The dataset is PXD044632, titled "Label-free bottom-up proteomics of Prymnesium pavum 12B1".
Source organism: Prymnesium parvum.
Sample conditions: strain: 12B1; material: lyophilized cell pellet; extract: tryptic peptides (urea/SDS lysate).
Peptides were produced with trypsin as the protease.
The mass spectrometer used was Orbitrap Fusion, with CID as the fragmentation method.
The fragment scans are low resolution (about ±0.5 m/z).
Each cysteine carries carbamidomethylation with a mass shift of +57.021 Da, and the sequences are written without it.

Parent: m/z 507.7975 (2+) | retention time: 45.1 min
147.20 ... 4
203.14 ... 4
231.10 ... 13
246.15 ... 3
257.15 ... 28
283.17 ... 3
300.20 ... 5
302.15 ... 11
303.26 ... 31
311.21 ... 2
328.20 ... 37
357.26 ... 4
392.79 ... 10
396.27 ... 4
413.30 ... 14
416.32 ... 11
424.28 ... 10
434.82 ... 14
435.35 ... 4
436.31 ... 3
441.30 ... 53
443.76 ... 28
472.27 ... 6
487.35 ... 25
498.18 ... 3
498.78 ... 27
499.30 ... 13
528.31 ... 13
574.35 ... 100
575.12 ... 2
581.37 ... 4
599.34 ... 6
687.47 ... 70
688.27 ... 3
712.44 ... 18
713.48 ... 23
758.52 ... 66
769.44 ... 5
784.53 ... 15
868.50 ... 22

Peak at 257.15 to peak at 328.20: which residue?
The observed gap, 71.05, agrees with the residue mass of alanine (A), 71.04.

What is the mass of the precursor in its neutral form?
The value is 1013.580 Da, the product of (m/z − 1.00728) and 2.

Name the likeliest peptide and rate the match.
AGQAISAIGVK
ID confidence: 99%

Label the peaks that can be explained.
y1 = 147.20, y2 = 246.15, y3 = 303.26, y4 = 416.32, y5 = 487.35, y6 = 574.35, y7 = 687.47, y8 = 758.52, y9(2+) = 443.76, y10(2+) = 472.27, b3 = 257.15, b4 = 328.20, b5 = 441.30, b6 = 528.31, b7 = 599.34, b8 = 712.44, b9 = 769.44, b10 = 868.50, y9-H2O(2+) = 434.82, b4-NH3 = 311.21, b5-NH3 = 424.28, b7-H2O = 581.37, a4 = 300.20, a5 = 413.30, precursor-H2O(2+) = 498.78, y7 isotope = 688.27

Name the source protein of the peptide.
V-type proton ATPase proteolipid subunit (AB1Y20_019944, A0AB34JVU0), residues 52 to 62.

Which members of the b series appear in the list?
b3, b4, b5, b6, b7, b8, b9 and b10.

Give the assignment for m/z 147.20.
The signal at m/z 147.20 is annotated y1: the last residue (K), charge 1+.

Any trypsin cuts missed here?
No.